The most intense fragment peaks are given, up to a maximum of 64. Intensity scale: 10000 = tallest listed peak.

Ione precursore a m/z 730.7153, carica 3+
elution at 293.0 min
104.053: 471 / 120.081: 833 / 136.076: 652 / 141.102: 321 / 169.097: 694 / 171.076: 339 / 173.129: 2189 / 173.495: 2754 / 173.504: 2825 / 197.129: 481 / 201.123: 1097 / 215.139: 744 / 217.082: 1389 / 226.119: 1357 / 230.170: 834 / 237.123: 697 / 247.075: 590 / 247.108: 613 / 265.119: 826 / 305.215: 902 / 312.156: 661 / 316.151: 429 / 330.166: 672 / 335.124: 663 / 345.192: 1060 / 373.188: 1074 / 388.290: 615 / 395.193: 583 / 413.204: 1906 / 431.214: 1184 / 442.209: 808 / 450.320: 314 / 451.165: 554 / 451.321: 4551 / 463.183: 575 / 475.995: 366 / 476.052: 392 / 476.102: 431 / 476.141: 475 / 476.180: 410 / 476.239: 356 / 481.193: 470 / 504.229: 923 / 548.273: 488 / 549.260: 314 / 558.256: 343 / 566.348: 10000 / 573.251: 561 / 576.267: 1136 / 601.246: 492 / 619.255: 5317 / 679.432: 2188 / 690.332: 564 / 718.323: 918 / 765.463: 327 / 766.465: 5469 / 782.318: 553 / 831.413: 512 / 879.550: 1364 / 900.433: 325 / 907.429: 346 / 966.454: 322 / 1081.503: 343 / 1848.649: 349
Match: TDITYPAGFMDVISIDK[+304.2071]
Estimated confidence: 99%
Modified residues: a TMTpro tag on K17
Chemical formula: C93[13C]7H157N19[15N]2O31S
Calculated monoisotopic mass: 2189.1251 Da
Error: -0.5 ppm
From protein: Small ribosomal subunit protein eS4 (Rps4x, P62702)
Location: 78-94
Protein's organism: Mus musculus
Peak assignments:
* 451.321 = y1 +K[+304.2071]
* 566.348 = y2 +D
* 679.432 = y3 +I
* 766.465 = y4 +S
* 879.550 = y5 +I
* 217.082 = b2 +TD
* 330.166 = b3 +I
* 431.214 = b4 +T
* 966.454 = b9
* 312.156 = b3-H2O
* 413.204 = b4-H2O
* 576.267 = b5-H2O
* 141.102 = int(PA-CO)
* 169.097 = int(PA)
* 173.129 = int(IS-CO)
* 197.129 = int(IT-H2O)
* 201.123 = int(IS)
* 215.139 = int(IT)
* 226.119 = int(PAG)
* 237.123 = int(TY-CO)
* 247.075 = int(MD)
* 247.108 = int(TY-H2O)
* 265.119 = int(TY)
* 316.151 = int(SID)
* 373.188 = int(PAGF)
* 451.165 = int(GFMD)
* 504.229 = int(PAGFM)
* 619.255 = int(PAGFMD)
* 104.053 = immonium M
* 120.081 = immonium F
* 136.076 = immonium Y
* 305.215 = whole tag

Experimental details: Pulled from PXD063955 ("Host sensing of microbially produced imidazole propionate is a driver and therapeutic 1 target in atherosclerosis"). Origin (species): Mus musculus. The digesting enzyme was trypsin. Mass spectrometer Orbitrap Fusion, fragmentation HCD.